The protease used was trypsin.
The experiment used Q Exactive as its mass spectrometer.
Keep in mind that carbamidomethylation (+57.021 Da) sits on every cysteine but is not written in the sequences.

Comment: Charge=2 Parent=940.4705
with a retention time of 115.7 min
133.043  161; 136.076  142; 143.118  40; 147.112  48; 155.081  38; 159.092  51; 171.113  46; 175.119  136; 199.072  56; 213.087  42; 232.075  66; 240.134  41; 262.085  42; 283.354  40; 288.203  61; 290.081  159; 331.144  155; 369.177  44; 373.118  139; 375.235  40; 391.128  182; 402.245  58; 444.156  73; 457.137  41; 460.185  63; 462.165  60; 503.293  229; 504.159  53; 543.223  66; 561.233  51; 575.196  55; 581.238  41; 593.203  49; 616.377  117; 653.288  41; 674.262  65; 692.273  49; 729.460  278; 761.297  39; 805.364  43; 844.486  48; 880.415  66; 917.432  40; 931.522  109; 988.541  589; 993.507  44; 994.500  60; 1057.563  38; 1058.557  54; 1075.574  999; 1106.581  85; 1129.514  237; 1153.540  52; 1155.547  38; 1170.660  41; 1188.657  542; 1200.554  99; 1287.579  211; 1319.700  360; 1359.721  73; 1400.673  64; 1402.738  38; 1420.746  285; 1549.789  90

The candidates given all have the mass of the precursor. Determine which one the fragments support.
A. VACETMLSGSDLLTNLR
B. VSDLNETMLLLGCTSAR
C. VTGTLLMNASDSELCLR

A, VACETMLSGSDLLTNLR. The b and y ion matches total 20 for A, 1 for B and 2 for C.

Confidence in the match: high, 99%
Ions assigned: immonium C(cam) at 133.043 | a2+ at 143.118 | b2+ at 171.113 | y1+ at 175.119 | AC internal at 232.075 | CE-CO internal at 262.085 | y2+ at 288.203 | CE internal at 290.081 | b3+ at 331.144 | CET-H2O internal at 373.118 | CET internal at 391.128 | y3+ at 402.245 | b4+ at 460.185 | ACET internal at 462.165 | y4+ at 503.293 | b5-H2O+ at 543.223 | b5+ at 561.233 | y5+ at 616.377 | b6-H2O+ at 674.262 | b6+ at 692.273 | y6+ at 729.460 | b7+ at 805.364 | y7+ at 844.486 | y8+ at 931.522 | y9+ at 988.541 | y10-H2O+ at 1057.563 | y10-NH3+ at 1058.557 | y10+ at 1075.574 | y11+ at 1188.657 | y12+ at 1319.700 | y13-H2O+ at 1402.738 | y13+ at 1420.746 | y14+ at 1549.789